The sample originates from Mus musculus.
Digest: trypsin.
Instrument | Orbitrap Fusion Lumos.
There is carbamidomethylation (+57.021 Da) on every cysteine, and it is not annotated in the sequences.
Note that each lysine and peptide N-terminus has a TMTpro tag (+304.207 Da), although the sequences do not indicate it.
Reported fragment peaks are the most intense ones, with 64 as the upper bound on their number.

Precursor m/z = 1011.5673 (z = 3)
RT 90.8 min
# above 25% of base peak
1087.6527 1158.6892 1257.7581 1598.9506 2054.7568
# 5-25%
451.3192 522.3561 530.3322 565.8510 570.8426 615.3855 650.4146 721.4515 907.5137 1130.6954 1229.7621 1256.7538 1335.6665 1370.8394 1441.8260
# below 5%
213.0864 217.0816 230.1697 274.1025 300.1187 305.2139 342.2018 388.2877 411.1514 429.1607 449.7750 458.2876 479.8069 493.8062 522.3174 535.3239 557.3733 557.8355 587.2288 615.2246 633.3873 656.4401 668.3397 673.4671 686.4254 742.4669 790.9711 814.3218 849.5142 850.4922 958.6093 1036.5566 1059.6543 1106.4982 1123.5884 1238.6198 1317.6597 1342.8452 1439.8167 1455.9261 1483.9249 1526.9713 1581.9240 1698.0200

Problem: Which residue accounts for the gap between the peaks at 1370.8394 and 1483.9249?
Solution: Peak-to-peak difference 113.0855; matches leucine or isoleucine (L/I), residue mass 113.0841.

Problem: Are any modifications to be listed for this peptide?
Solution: None.

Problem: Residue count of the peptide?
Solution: 24 residues in total.

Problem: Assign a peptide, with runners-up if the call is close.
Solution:
  RLVGQGATAVLLDVPDSEGEAQAK (prob. 99%)

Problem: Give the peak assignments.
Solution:
internal PD 213.0864
internal SE 217.0816
internal SEG 274.1025
internal PDS 300.1187
tag ion 305.2139
internal LLD 342.2018
internal PDSE 429.1607
b6-NH3^2 449.7750
y1 451.3192
b6^2 458.2876
b7^2 493.8062
y2 522.3561
b8-H2O^2 535.3239
b2-NH3 557.3733
b9-H2O^2 570.8426
internal PDSEGE 615.2246
y3-NH3 633.3873
y3 650.4146
b3-NH3 656.4401
y10^2 668.3397
b3 673.4671
y4 721.4515
b12^2 742.4669
b13-H2O^2 790.9711
b14^2 849.5142
y5 850.4922
y6 907.5137
y7 1036.5566
a8 1059.6543
b8 1087.6527
y8 1123.5884
a9 1130.6954
b9 1158.6892
a10 1229.7621
y9 1238.6198
b10 1257.7581
y10-H2O 1317.6597
y10 1335.6665
a11 1342.8452
b11 1370.8394
a12 1455.9261
b12 1483.9249
b13-NH3 1581.9240
b13 1598.9506
b14 1698.0200